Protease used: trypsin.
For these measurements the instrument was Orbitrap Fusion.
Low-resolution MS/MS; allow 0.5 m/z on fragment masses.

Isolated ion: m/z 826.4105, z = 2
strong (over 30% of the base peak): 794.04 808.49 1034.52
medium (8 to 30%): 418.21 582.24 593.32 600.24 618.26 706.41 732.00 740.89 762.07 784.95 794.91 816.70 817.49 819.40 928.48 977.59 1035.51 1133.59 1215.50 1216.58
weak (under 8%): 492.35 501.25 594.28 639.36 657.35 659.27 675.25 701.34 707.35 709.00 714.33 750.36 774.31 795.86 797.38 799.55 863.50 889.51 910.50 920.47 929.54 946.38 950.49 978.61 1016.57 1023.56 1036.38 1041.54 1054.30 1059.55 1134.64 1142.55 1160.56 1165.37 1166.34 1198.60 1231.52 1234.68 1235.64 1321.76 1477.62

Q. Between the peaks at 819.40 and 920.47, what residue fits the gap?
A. The gap comes to 101.07. The residue that fits is threonine (T), residue mass 101.05.

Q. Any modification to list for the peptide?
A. No, nothing to report.

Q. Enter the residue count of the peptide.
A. Residues: 17.

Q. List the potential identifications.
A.
* DGTGSTVGGTIITSTER (prob. 0.99)

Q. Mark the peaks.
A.
- y10, 1034.52
- y10 isotope, 1035.51
- precursor-H2O++, 817.49
- y5, 593.32
- y11, 1133.59
- y6, 706.41
- b7-H2O, 600.24
- y9, 977.59
- b11-H2O, 928.48
- b7, 618.26
- y7, 819.40
- b5, 418.21
- y8, 920.47
- b12, 1059.55
- y12, 1234.68
- b12-H2O, 1041.54
- y6 isotope, 707.35
- y4, 492.35
- y10-H2O, 1016.57
- y12 isotope, 1235.64
- b11, 946.38
- b11-H2O isotope, 929.54
- y11 isotope, 1134.64
- b8-H2O, 657.35
- b16, 1477.62
- b13-H2O, 1142.55
- b13, 1160.56
- y9 isotope, 978.61
- b8, 675.25
- y5 isotope, 594.28
- b9-H2O, 714.33
- b6-H2O, 501.25
- y13, 1321.76

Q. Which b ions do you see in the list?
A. b5, b7, b8, b11, b12, b13 and b16.

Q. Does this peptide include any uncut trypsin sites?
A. None.

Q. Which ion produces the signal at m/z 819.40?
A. At m/z 819.40 the ion is y7, which denotes the last 7 residues (IITSTER), charge 1+.

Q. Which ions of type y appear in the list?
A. y4, y5, y6, y7, y8, y9, y10, y11, y12 and y13.